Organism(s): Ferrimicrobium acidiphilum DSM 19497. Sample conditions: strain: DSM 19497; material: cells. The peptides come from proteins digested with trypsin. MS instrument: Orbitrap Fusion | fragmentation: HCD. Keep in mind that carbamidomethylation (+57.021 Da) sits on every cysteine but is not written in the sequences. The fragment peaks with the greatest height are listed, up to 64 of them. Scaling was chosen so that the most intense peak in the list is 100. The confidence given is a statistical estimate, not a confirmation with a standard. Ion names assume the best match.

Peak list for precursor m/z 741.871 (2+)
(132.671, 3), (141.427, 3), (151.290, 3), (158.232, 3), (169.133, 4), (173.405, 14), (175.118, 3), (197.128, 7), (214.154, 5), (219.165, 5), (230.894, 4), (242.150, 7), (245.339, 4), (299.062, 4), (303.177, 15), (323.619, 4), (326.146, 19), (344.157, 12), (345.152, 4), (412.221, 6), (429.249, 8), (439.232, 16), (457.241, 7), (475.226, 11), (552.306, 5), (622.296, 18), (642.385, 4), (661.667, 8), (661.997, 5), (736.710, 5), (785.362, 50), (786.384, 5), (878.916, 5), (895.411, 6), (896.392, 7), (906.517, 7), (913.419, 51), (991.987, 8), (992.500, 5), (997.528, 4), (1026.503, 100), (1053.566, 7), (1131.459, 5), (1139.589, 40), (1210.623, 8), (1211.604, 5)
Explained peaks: 175.12 y1 +R, 303.18 y3 +GA, 475.23 y5 +GD, 622.30 y6 +F, 785.36 y7 +Y, 913.42 y8 +Q, 1026.50 y9 +L, 1139.59 y10 +I, 1210.62 y11 +A, 344.16 b5, 457.24 b6 +I, 895.41 y8-H2O, 896.39 y8-NH3, 326.15 b5-H2O, 439.23 b6-H2O, 429.25 a6, 214.15 internal LQ-CO, 242.15 internal LQ
Likeliest peptide: GGTGAILQYFGDGAR
Probability: 0.99
Other candidates: none
Monoisotopic mass: 1481.7263 Da
Bond coverage: 9 of 14
Protein: aconitate hydratase (acoA3, A0A0D8FRU2)
Species: Ferrimicrobium acidiphilum
Measured neutral mass: 1481.727 Da
Residues the ladder does not order: G1-G4, G11-D12, G13-A14